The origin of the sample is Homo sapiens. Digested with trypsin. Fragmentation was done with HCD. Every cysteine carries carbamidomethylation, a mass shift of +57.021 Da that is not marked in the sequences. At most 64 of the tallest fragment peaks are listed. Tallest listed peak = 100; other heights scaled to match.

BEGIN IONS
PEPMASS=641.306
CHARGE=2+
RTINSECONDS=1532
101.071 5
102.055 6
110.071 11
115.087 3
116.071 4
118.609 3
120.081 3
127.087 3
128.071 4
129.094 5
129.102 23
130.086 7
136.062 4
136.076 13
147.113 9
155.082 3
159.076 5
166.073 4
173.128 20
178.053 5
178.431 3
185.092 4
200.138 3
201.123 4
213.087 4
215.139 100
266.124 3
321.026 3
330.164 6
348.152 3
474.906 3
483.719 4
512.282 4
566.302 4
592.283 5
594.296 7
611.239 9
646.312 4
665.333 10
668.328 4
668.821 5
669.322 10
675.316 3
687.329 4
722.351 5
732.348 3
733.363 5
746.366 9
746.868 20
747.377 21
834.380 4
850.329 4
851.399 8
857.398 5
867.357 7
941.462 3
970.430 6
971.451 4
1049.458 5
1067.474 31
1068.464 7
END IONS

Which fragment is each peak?
101.071 imm(Q), 102.055 imm(E), 110.071 imm(H), 173.128 a2, 185.092 internal DP-28, 201.123 b2, 213.087 internal DP, 215.139 y2, 266.124 internal QH, 330.164 y3, 566.302 a5, 594.296 b5, 665.333 b6, 722.351 b7, 834.380 b8-17, 851.399 b8, 1049.458 b10-18, 1067.474 b10

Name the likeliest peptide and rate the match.
TVQQHAGETDPV
Confidence in the match: 99%
Competing matches: nothing close

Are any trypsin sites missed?
None.

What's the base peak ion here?
m/z 215.139: y2, the last 2 residues (PV), charge 1+.